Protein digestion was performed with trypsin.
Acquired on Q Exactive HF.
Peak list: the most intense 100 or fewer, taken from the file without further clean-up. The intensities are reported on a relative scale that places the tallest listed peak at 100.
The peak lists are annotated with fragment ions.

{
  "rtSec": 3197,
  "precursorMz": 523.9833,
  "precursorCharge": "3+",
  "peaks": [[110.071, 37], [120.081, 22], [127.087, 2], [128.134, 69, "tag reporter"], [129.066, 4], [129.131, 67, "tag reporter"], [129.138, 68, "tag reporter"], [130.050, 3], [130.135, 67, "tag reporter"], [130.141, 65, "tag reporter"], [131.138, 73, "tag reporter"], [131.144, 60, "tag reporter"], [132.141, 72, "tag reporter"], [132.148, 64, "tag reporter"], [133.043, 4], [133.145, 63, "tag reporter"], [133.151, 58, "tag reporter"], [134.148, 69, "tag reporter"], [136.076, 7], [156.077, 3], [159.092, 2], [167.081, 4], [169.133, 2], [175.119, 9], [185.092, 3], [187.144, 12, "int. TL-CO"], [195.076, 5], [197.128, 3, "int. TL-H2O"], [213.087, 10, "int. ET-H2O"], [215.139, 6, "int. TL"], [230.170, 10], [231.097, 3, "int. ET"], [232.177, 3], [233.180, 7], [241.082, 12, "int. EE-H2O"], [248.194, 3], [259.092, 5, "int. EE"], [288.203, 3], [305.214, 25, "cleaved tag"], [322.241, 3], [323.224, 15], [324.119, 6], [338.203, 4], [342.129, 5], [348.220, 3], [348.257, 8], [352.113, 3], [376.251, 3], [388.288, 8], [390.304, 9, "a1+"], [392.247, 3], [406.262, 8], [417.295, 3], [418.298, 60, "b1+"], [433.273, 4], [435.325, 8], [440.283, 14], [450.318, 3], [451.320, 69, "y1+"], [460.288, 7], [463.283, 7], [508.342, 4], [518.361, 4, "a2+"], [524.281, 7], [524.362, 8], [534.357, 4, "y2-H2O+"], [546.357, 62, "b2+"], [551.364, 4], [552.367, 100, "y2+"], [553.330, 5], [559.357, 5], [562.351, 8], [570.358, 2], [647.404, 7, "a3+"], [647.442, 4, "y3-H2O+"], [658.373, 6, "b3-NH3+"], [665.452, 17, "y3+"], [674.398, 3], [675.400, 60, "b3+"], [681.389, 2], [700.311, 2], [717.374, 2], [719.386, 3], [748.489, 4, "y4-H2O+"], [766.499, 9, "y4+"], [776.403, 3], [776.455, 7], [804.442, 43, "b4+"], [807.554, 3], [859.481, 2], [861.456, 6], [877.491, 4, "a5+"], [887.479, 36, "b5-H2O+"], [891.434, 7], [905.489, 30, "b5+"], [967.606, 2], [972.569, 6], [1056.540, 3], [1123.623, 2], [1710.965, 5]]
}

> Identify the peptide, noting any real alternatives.
(tmtpro)-LQEETLTK(tmtpro)
Estimated probability: 99%
Competing matches: none found

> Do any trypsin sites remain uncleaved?
No site was missed.

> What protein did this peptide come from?
KH domain-containing, RNA-binding, signal transduction-associated protein 3 (Khdrbs3, Q9JLP1), residues 87 to 94.

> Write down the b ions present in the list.
b1, b2, b3, b4 and b5.

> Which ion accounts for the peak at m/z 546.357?
That's b2+ at m/z 546.357, in other words the first 2 residues (LQ), charge 1+.